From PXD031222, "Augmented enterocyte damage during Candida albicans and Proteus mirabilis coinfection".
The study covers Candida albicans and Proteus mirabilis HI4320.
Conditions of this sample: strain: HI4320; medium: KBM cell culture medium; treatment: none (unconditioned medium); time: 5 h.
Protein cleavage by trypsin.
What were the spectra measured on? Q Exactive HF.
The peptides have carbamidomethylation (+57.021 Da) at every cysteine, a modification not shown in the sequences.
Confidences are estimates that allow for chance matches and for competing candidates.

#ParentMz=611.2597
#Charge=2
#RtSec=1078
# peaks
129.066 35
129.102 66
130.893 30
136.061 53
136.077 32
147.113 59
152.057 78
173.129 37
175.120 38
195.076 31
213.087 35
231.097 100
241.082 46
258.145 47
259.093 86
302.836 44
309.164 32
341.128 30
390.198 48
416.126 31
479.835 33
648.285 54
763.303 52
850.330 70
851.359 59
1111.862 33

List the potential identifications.
* EELSDEENEK [confident]

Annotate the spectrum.
129.10  y1-H2O
147.11  y1
231.10  a2
241.08  b2-H2O
258.15  y2-H2O
259.09  b2
390.20  y3
648.29  y5
763.30  y6

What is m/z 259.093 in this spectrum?
The ion observed at m/z 259.093 is b2. It represents the first 2 residues (EE), charge 1+.

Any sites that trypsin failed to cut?
None were missed.

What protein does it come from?
Chaperone (PMI1097, B4ETM9, Proteus mirabilis), residues 176 to 185.

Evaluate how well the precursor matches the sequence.
Error +0.3 ppm vs. calculated m/z 611.2595.